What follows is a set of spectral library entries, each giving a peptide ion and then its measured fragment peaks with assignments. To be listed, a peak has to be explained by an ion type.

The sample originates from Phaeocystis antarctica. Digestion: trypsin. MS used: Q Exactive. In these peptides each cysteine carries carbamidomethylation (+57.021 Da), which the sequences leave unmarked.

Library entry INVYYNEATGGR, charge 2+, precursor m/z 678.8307
[136.075, 20] immonium Y
[158.092, 2] y1-NH3
[175.118, 5] y1
[186.123, 12] int NV-CO
[200.139, 7] a2
[211.107, 14] b2-NH3
[214.118, 8] int NV
[228.134, 100] b2
[235.143, 6] int VY-CO
[244.094, 2] int NE
[263.137, 2] int VY
[289.162, 7] y3
[310.174, 1] b3-NH3
[327.202, 18] b3
[377.181, 5] int NVY
[390.209, 9] y4
[407.159, 1] int YNE
[461.246, 15] y5
[590.288, 9] y6
[687.304, 2] y7-NH3
[704.331, 26] y7
[850.365, 2] y8-NH3
[867.395, 46] y8
[1030.458, 56] y9
[1129.522, 24] y10
Match confidence: 99%